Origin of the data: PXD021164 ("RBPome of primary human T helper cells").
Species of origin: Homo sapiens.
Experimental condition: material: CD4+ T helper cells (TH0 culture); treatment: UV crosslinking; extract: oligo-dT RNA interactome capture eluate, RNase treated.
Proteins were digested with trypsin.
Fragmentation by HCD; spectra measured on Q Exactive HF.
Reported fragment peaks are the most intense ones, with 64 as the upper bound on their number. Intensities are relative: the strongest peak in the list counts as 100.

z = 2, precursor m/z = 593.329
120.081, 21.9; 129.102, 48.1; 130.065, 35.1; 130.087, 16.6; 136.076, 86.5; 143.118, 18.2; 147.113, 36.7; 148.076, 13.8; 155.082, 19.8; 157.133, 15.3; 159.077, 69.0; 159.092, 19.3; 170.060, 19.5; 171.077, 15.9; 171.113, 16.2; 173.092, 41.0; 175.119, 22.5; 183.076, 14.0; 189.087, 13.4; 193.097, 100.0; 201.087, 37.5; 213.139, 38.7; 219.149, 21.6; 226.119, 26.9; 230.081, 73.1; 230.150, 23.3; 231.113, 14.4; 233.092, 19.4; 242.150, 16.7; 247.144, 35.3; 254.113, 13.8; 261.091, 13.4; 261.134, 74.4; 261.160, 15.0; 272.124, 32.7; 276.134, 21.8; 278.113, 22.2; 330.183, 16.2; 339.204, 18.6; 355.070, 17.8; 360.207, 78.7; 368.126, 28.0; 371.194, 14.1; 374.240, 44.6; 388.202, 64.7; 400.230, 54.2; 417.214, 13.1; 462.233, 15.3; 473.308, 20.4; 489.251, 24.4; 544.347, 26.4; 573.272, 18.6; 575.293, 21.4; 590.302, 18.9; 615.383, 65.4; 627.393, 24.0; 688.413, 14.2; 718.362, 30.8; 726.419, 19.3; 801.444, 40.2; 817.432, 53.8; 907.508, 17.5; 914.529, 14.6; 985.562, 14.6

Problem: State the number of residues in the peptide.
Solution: 11 amino acid residues.

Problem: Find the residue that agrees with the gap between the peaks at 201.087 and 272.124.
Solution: Gap: 71.037 | Match: alanine (A) | Residue mass: 71.037

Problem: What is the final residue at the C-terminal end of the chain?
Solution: It is lysine (K).

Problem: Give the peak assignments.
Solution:
y1: 147.11
y3: 374.24
y4: 473.31
y5: 544.35
y6: 615.38
y7: 801.44
y8: 914.53
y9: 985.56
b2: 201.09
b3: 272.12
y1-H2O: 129.10
y1-NH3: 130.09
b2-H2O: 183.08
b3-H2O: 254.11
a2: 173.09
int. AAV: 242.15
int. ALE[+57.0215]: 371.19

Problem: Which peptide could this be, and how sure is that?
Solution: EAALE[+57.0215]AAVLNK
Chance of being right: 90%

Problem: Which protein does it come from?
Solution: Constitutive coactivator of PPAR-gamma-like protein 1 (FAM120A, Q9NZB2), residues 1106 to 1116.

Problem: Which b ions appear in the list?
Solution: b2 and b3.

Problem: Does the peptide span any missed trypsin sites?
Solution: No missed sites.